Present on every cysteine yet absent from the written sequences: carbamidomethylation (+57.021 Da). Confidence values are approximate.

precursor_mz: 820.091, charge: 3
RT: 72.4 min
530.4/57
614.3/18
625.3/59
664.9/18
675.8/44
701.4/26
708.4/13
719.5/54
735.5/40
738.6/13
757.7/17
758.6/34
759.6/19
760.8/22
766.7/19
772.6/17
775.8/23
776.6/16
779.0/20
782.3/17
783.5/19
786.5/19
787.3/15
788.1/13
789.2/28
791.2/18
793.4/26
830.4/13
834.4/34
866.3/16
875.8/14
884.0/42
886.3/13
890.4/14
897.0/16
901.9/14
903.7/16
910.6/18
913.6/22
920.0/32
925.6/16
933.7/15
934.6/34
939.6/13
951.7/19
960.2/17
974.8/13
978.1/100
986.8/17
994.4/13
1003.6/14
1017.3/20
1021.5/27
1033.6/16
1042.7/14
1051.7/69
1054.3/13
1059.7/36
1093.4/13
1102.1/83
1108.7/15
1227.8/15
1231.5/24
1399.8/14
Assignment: unknown
Neutral mass: 2457.251 Da

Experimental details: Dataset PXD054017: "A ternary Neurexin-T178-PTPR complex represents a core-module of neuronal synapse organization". The study's record names Mus musculus and Rattus norvegicus. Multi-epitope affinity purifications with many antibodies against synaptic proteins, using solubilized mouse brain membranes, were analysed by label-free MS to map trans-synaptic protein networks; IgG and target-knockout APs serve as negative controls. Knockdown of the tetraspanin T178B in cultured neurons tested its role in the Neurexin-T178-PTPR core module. Conditions of this sample: material: brain membrane fraction; treatment: affinity purification with anti-GBRG2; method: Orbitrap Elite, CID top10. The proteins had been digested by trypsin. Precursors were fragmented using CID. The fragment scans are low resolution (about ±0.5 m/z).